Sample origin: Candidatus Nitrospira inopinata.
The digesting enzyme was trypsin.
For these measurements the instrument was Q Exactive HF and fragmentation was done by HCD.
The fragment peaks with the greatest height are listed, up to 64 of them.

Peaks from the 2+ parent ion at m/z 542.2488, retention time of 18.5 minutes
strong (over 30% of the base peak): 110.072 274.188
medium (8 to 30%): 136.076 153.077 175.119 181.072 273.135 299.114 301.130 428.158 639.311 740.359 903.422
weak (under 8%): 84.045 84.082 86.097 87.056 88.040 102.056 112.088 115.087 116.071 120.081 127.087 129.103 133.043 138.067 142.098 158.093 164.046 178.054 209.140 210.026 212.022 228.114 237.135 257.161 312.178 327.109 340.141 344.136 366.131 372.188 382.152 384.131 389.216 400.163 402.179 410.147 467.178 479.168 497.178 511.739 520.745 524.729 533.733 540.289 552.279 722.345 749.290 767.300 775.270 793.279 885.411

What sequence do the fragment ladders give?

The precursor at m/z 542.2488, charge 2+, has a neutral mass of 1082.483 Da.

y ions read from the C-terminal end; the starting point is water plus a proton (19.018):
y1 175.119: +156.101 = R
y2 274.188: +99.069 = V
y3 389.216: +115.028 = D
y4 552.279: +163.063 = Y
y5 639.311: +87.032 = S
y6 740.359: +101.048 = T
y7 903.422: +163.063 = Y
Intact peptide (MH+) less the final y ion: 180.07 = H with the terminal +43.01

Take a proton (1.007) as the start and read the b series from the N-terminus:
b1 181.072: +180.065 = H with the terminal +43.01
b2 344.136: +163.064 = Y

The matched peptide is [Carbamyl]-HYTSYDVR, calculated mass 1082.478 Da.

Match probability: 0.90
Peak assignments: 88.04 imm(D) | 110.07 imm(H) | 112.09 imm(R-NH3) | 136.08 imm(Y) | 153.08 a1 | 158.09 y1-NH3 | 175.12 y1 | 181.07 b1 | 257.16 y2-NH3 | 274.19 y2 | 344.14 b2 | 366.13 internal SYD | 372.19 y3-NH3 | 389.22 y3 | 467.18 internal TSYD | 533.73 precursor-NH3++ | 552.28 y4 | 639.31 y5 | 722.35 y6-H2O | 740.36 y6 | 885.41 y7-H2O | 903.42 y7